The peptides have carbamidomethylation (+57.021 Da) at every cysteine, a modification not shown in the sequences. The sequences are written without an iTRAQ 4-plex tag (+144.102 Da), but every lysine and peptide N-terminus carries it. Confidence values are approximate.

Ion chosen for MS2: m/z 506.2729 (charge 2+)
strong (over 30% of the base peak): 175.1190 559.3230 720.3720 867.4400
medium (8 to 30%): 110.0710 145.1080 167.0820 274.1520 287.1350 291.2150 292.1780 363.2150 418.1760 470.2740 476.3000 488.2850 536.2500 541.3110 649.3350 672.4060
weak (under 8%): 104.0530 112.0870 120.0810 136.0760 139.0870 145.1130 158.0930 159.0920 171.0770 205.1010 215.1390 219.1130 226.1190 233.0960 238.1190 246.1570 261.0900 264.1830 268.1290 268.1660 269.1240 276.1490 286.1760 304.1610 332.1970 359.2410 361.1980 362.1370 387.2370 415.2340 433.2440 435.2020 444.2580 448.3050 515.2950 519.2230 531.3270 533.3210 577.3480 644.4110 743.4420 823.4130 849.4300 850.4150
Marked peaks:
104.0530 → imm M
112.0870 → imm R-NH3
120.0810 → imm F
145.1080 → whole tag
158.0930 → y(1)-NH3
175.1190 → y(1)
264.1830 → a(1)
268.1660 → internal AIT-H2O
286.1760 → internal AIT
287.1350 → y(2)-NH3
292.1780 → b(1)
304.1610 → y(2)
362.1370 → internal TME
363.2150 → b(2)
418.1760 → y(3)-NH3
435.2020 → y(3)
448.3050 → a(3)
476.3000 → b(3)
519.2230 → y(4)-NH3
536.2500 → y(4)
577.3480 → b(4)
649.3350 → y(5)
720.3720 → y(6)
Peptide matches:
1. FAITMER | near certain
Modifications: only the fixed ones
Molecular formula: C42[13C]3H74N11[15N]O12S
Monoisotopic mass: 1010.5341 Da
Precursor error: -2.8 ppm
Backbone bonds with an ion: 6 of 6
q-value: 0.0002
Residues whose order the peaks leave open: none

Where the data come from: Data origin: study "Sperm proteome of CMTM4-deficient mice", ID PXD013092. Species of origin: Mus musculus. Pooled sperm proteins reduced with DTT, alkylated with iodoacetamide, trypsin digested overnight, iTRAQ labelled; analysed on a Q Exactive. Sample conditions: material: sperm; itraq mix: Cmtm4 knockout and wild type. Digestion protease: trypsin. Instrument for these spectra: Q Exactive.